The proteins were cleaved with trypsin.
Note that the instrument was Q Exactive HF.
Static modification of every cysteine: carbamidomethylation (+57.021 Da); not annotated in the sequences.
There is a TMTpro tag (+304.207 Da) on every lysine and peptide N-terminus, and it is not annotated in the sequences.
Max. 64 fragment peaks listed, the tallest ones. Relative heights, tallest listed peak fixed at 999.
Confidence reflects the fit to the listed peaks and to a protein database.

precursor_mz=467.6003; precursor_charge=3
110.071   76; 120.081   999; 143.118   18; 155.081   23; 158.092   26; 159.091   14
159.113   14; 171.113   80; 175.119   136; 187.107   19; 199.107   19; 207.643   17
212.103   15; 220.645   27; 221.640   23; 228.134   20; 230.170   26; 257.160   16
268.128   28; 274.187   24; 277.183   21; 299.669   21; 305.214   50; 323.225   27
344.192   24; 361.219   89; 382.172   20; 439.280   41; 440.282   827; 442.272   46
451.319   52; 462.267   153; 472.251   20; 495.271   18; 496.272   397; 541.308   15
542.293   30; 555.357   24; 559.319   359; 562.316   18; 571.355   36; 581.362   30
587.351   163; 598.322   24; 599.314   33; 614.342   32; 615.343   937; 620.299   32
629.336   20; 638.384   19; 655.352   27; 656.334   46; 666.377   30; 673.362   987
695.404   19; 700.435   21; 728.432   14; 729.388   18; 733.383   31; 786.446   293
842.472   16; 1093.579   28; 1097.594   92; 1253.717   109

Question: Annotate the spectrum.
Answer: Imm-F at 120.081 | int LG-CO at 143.118 | int GP at 155.081 | y1-NH3 at 158.092 | int SV-CO at 159.113 | int LG at 171.113 | y1 at 175.119 | int SV at 187.107 | int PT at 199.107 | int GGP at 212.103 | int LGG at 228.134 | y2-NH3 at 257.160 | y2 at 274.187 | y6-H2O++ at 299.669 | tag ion at 305.214 | y3-NH3 at 344.192 | y3 at 361.219 | y4 at 462.267 | y5-H2O at 541.308 | y5-NH3 at 542.293 | y5 at 559.319 | a2 at 587.351 | y6-NH3 at 599.314 | b2 at 615.343 | y7-H2O at 655.352 | y7-NH3 at 656.334 | y7 at 673.362 | a3 at 700.435 | b3 at 728.432 | y8 at 786.446 | b5 at 842.472

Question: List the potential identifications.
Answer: FYLGGPTSVR
Certainty: 0.99
Alternative assignments: none